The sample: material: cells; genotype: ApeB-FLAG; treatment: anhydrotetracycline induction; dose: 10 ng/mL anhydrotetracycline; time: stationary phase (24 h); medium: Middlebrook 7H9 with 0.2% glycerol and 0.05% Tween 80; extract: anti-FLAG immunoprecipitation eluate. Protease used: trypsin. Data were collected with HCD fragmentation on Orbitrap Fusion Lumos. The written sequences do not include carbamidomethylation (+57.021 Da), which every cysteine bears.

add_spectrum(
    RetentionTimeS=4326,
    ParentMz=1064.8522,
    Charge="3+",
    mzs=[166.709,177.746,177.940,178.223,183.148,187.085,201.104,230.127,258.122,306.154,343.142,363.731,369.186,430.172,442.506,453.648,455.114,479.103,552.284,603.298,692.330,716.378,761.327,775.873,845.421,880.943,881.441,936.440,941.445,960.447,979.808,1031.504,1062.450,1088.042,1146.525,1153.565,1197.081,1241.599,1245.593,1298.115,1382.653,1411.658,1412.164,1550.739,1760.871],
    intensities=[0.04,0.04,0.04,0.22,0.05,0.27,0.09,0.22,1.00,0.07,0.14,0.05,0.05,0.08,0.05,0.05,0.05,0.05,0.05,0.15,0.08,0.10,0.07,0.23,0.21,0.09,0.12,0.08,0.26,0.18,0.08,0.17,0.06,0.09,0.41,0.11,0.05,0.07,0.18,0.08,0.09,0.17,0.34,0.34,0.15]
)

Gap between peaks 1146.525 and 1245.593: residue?
Between the peaks lies a gap of 99.068, matching valine (V), for which the residue mass is 99.068.

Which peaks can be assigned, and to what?
y5 = 603.30 | y6 = 716.38 | y7 = 845.42 | y8 = 960.45 | y9 = 1146.53 | y10 = 1245.59 | y11 = 1382.65 | y13 = 1550.74 | y13^2 = 775.87 | y15 = 1760.87 | y15^2 = 880.94 | y18^2 = 1031.50 | y19^2 = 1088.04 | y20^2 = 1153.57 | y21^2 = 1197.08 | y25^2 = 1411.66 | y25^3 = 941.45 | b2 = 258.12 | a2 = 230.13 | int. PAH = 306.15 | int. PMN = 343.14 | int. PMNS = 430.17 | y15^2+i = 881.44 | y25^2+i = 1412.16

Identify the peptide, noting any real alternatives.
{"AWLPMNSSMIATEPIPAHVWDEIGWQGR": "99%"}